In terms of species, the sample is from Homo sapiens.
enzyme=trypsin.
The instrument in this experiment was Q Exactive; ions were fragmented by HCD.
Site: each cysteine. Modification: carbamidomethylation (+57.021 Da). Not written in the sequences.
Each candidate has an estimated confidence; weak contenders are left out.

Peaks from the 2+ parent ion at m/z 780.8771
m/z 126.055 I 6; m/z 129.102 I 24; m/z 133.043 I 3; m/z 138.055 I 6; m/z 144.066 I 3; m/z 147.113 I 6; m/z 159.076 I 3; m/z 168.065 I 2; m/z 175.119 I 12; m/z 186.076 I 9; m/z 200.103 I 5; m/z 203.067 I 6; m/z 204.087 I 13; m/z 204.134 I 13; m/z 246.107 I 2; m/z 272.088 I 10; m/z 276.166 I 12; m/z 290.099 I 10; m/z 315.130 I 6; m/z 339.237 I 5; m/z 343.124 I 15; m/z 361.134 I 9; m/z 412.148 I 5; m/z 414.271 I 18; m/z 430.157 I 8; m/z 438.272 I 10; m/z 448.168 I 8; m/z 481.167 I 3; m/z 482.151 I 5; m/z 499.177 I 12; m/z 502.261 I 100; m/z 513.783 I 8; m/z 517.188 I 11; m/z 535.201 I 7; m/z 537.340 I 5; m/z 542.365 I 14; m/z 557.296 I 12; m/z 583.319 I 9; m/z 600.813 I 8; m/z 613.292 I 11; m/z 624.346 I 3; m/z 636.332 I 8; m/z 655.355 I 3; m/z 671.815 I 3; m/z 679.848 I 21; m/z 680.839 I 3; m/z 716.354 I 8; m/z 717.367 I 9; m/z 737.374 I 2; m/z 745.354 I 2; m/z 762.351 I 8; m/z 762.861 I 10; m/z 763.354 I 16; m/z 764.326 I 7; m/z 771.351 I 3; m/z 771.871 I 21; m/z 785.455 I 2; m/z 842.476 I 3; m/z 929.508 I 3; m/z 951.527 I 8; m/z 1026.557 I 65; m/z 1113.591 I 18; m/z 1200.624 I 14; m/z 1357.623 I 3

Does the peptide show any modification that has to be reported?
None.

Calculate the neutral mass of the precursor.
The value is 1559.740 Da, the product of (m/z − 1.00728) and 2.

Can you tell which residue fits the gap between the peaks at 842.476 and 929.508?
The gap is 87.032, which matches serine (S), residue mass 87.032.

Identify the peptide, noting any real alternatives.
SDSASSPSGGADKPLKG (very strong)

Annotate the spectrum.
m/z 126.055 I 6 ?; m/z 129.102 I 24 ?; m/z 133.043 I 3 ?; m/z 138.055 I 6 ?; m/z 144.066 I 3 ?; m/z 147.113 I 6 ?; m/z 159.076 I 3 int SA; m/z 168.065 I 2 ?; m/z 175.119 I 12 ?; m/z 186.076 I 9 ?; m/z 200.103 I 5 ?; m/z 203.067 I 6 b2; m/z 204.087 I 13 ?; m/z 204.134 I 13 y2; m/z 246.107 I 2 int SAS; m/z 272.088 I 10 b3-H2O; m/z 276.166 I 12 ?; m/z 290.099 I 10 b3; m/z 315.130 I 6 ?; m/z 339.237 I 5 int KPL; m/z 343.124 I 15 b4-H2O; m/z 361.134 I 9 b4; m/z 412.148 I 5 ?; m/z 414.271 I 18 y4; m/z 430.157 I 8 b5-H2O; m/z 438.272 I 10 ?; m/z 448.168 I 8 b5; m/z 481.167 I 3 ?; m/z 482.151 I 5 ?; m/z 499.177 I 12 ?; m/z 502.261 I 100 ?; m/z 513.783 I 8 y11++; m/z 517.188 I 11 b6-H2O; m/z 535.201 I 7 b6; m/z 537.340 I 5 ?; m/z 542.365 I 14 y5; m/z 557.296 I 12 y12++; m/z 583.319 I 9 ?; m/z 600.813 I 8 y13++; m/z 613.292 I 11 ?; m/z 624.346 I 3 ?; m/z 636.332 I 8 y14++; m/z 655.355 I 3 ?; m/z 671.815 I 3 ?; m/z 679.848 I 21 y15++; m/z 680.839 I 3 ?; m/z 716.354 I 8 ?; m/z 717.367 I 9 ?; m/z 737.374 I 2 ?; m/z 745.354 I 2 ?; m/z 762.351 I 8 ?; m/z 762.861 I 10 ?; m/z 763.354 I 16 ?; m/z 764.326 I 7 ?; m/z 771.351 I 3 ?; m/z 771.871 I 21 p-H2O++; m/z 785.455 I 2 y8; m/z 842.476 I 3 y9; m/z 929.508 I 3 y10; m/z 951.527 I 8 ?; m/z 1026.557 I 65 y11; m/z 1113.591 I 18 y12; m/z 1200.624 I 14 y13; m/z 1357.623 I 3 b15

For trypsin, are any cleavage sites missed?
1: after K16.